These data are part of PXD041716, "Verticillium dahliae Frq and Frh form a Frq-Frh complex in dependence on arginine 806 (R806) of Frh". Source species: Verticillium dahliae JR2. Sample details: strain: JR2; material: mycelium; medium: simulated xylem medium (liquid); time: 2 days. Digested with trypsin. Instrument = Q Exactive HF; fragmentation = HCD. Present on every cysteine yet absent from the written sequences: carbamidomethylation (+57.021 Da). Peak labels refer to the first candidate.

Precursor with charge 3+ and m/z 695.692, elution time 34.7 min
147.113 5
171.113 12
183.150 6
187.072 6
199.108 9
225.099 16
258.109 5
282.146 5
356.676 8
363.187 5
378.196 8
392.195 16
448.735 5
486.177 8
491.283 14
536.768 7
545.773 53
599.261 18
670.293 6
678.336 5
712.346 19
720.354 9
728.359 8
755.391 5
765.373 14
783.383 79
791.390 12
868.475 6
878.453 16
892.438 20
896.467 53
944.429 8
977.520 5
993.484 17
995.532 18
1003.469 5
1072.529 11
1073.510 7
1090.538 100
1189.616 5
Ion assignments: y1+ +K = 147.113, y3+ +SE = 363.187, y4+ +K = 491.283, y6+ +ND = 720.354, y7+ +A = 791.390, y8+ +T = 892.438, y9+ +T = 993.484, y10+ +P = 1090.538, y10++ = 545.773, y11+ +V = 1189.616, b2+ +SH = 225.099, b4+ +TC = 486.177, b5+ +I = 599.261, b6+ +L = 712.346, b6++ = 356.676, b7+ +A = 783.383, b7++ = 392.195, b8+ +L = 896.467, b8++ = 448.735, b9+ +V = 995.532, y10-H2O+ = 1072.529, y10-NH3+ = 1073.510, y10-H2O++ = 536.768, b7-H2O+ = 765.373, b8-H2O+ = 878.453, b9-H2O+ = 977.520, a7+ = 755.391, a8+ = 868.475, internal-PT-CO = 171.113, internal-PT = 199.108
Best candidate: SHTCILALVPTTANDKSEK (very strong)
Bonds covered: 14 of 18; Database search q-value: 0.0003; Neutral mass: 2084.054 Da; Stretches of unproven order: S1-H2, T3-C4, N14-D15, S17-E18